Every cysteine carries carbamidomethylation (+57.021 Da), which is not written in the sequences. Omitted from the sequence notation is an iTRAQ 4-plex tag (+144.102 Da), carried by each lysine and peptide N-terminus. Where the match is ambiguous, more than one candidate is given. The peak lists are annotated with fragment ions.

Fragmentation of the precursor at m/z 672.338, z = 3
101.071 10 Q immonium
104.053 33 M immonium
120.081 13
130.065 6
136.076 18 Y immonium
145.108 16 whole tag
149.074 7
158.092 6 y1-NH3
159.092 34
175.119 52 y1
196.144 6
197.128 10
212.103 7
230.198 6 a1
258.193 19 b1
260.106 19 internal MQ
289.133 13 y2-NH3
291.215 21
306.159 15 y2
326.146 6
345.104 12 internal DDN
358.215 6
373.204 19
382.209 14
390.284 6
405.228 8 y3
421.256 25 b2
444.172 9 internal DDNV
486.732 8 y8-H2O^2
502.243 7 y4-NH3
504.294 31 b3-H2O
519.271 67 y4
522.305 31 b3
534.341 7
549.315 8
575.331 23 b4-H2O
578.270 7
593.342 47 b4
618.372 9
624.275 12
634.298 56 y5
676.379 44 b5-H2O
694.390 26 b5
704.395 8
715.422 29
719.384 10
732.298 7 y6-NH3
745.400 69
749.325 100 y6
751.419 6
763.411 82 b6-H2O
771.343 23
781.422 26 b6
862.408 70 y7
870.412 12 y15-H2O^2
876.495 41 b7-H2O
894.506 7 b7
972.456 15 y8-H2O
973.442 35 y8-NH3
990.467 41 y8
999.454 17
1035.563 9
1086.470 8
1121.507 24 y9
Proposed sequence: LYTATSLMQIDDNVMR
Confidence in the match: 99%
Chemical formula: C83[13C]3H143N22[15N]O28S2 | Monoisotopic mass: 2013.9985 Da | Bonds covered: 15 of 15 | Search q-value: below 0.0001 | Source protein: Monoacylglycerol lipase ABHD2 (Abhd2, Q9QXM0) | Residues the ladder does not order: none

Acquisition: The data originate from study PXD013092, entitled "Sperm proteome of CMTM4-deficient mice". The biological source of the sample is Mus musculus. The sample: material: sperm; itraq mix: Cmtm4 knockout and wild type. The digest was prepared with trypsin. The spectra were recorded on Q Exactive.